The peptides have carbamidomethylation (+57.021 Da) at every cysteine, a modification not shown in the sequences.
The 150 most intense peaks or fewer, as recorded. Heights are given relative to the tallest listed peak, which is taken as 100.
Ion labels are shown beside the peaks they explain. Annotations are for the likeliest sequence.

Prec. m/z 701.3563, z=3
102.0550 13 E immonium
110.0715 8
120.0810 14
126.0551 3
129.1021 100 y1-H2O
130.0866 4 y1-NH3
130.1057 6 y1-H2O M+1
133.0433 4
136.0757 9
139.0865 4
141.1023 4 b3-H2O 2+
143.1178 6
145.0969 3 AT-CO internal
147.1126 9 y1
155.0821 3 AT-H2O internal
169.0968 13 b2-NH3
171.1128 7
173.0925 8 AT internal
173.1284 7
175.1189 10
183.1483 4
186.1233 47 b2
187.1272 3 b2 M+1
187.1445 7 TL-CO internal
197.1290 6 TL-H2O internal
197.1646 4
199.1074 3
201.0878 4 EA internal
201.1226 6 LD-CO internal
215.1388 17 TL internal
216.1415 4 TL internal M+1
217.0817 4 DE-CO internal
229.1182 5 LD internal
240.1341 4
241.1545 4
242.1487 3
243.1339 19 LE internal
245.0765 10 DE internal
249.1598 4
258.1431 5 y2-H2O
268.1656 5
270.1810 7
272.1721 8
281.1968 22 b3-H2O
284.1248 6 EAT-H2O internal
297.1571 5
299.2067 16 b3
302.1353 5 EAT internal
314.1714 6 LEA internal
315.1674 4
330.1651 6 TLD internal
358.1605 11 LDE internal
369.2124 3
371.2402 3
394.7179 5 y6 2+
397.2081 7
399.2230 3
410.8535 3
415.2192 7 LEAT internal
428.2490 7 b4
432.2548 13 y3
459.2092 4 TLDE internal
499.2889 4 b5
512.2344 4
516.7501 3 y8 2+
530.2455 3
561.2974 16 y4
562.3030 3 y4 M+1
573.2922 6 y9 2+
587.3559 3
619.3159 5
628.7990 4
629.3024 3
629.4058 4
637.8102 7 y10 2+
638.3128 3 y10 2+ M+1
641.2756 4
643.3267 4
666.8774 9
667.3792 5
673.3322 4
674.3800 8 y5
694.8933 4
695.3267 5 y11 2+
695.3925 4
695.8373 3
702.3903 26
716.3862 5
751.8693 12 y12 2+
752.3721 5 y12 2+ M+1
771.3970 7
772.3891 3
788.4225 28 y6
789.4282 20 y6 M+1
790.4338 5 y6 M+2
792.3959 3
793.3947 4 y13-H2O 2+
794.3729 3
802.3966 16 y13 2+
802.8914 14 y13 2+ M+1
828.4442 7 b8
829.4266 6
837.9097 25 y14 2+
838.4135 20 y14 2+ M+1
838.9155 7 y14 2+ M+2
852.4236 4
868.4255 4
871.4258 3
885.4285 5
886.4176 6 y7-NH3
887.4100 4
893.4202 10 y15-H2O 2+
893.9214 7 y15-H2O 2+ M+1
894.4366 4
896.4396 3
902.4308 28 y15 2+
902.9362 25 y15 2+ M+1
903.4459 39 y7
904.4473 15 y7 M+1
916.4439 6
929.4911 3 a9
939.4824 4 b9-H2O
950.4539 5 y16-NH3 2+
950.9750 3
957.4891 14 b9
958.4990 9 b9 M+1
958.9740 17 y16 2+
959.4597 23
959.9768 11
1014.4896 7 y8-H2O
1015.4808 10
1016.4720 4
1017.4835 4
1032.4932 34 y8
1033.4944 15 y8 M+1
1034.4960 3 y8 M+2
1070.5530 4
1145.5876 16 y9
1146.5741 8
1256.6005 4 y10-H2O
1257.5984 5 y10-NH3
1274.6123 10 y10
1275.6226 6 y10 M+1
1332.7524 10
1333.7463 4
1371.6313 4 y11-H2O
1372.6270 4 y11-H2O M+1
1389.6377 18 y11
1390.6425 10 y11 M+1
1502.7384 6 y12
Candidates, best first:
1. GKLEATLDELEDNLEREK | secure, 99%
Modifications: none
Calculated mass: 2101.0539 Da
Matched intensity: 72%
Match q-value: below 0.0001
Source protein: Myosin tail domain-containing protein (DPMN_036197, A0A9D4MAI0)
Protein positions: 229-246
Precursor neutral mass: 2101.047 Da
Order not shown by the fragments: G1-K2, R16-E17

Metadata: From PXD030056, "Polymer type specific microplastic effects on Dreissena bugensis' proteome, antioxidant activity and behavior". Origin (species): Dreissena rostriformis bugensis. The sample: material: digestive gland. The protease here was trypsin. Tandem mass spectra were obtained on Q Exactive HF-X.